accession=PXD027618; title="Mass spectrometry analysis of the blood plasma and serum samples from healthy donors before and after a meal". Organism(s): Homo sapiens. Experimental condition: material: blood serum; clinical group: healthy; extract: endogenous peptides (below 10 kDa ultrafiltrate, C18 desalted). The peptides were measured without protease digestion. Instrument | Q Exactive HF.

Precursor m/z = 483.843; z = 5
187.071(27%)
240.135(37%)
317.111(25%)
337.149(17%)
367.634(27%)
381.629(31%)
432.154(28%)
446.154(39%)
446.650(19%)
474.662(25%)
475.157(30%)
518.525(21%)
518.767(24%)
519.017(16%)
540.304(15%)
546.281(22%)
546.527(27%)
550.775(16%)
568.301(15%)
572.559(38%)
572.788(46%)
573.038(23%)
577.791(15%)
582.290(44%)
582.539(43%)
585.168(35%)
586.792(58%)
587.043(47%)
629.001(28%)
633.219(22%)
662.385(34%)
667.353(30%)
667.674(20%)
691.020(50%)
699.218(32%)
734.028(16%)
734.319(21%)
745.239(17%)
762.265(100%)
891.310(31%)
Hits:
1. AGSEADHEGTHSTKRGHAKSRPV (confidence 90%)
PTMs: none | Formula: C98H159N37O35 | Calculated monoisotopic mass: 2414.1799 Da | Explained intensity: 14% | Backbone bonds with an ion: 6 of 22 | Protein match: Fibrinogen alpha chain (FGA, P02671) | Location: 607-629 | Protein's organism: Homo sapiens | Precursor neutral mass: 2414.179 Da
Assignments: y15^3 at 540.304 | y17^3 at 629.001 | y12^2 at 662.385 | y18^3 at 667.353 | y19^3 at 691.020 | y20^3 at 734.028